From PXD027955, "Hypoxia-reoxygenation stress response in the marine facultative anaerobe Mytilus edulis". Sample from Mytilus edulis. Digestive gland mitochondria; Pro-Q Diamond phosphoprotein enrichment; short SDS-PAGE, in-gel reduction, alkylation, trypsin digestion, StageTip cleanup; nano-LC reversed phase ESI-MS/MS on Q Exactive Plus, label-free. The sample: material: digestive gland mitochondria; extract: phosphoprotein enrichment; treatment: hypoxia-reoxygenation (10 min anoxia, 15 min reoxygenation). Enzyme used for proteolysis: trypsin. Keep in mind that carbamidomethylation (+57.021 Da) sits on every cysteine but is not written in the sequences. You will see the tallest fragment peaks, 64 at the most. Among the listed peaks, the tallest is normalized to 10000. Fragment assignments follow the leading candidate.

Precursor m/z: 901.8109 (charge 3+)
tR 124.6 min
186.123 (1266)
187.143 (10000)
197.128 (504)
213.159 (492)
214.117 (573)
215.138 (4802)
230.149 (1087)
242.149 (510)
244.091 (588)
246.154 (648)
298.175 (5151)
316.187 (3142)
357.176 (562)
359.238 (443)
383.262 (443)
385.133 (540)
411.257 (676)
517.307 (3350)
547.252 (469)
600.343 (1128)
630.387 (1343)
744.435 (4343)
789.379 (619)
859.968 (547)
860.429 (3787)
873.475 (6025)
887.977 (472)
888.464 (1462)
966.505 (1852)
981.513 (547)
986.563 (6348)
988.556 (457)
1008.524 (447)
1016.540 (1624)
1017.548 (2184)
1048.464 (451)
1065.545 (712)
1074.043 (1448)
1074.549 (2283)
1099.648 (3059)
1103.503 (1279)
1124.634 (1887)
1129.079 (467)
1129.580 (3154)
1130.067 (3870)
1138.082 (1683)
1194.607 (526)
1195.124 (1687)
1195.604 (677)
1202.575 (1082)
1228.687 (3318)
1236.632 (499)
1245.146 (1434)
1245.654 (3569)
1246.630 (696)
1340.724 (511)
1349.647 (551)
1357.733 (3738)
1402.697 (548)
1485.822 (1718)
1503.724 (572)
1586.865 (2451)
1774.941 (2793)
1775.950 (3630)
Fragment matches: y(2) +AR at 246.154 | y(3) +I at 359.238 | y(5) +GT at 517.307 | y(6) +L at 630.387 | y(7) +N at 744.435 | y(8) +E at 873.475 | y(9) +I at 986.563 | y(10) +I at 1099.648 | y(11) +E at 1228.687 | y(12) +E at 1357.733 | y(13) +K at 1485.822 | y(14) +T at 1586.865 | y(16) +GM at 1774.941 | y(16)++ at 887.977 | y(19)++ +TGV at 1016.540 | y(20)++ +D at 1074.043 | y(21)++ +Q at 1138.082 | y(22)++ +I at 1194.607 | y(23)++ +T at 1245.146 | b(2) +TL at 215.138 | b(3) +T at 316.187 | y(12)-NH3 at 1340.724 | y(20)-NH3++ at 1065.545 | y(21)-H2O++ at 1129.079 | y(21)-NH3++ at 1129.580 | y(23)-NH3++ at 1236.632 | b(2)-H2O at 197.128 | b(3)-H2O at 298.175 | b(4)-H2O at 411.257 | a(2) at 187.143 | GVG internal at 214.117 | TK internal at 230.149 | IQ internal at 242.149 | QD internal at 244.091 | IQD internal at 357.176 | y(20)++ M+1 at 1074.549 | y(23)++ M+1 at 1245.654 | y(16) M+1 at 1775.950
What it could be:
#1 TLTIQDTGVGMTKEEIIENLGTIAR - 99%
Mods: none
Chemical formula: C115H199N31O41S
Theoretical neutral mass: 2702.4160 Da
Mass error: -1.9 ppm
Backbone bonds with an ion: 18 of 24
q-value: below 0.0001
Source protein: TRAP1 (MEDL_12079, A0A8S3QNR0)
Position in protein: 173-197
Observed mass: 2702.411 Da
Order not shown by the fragments: T1-L2, T7-V9, G10-M11, G21-T22, A24-R25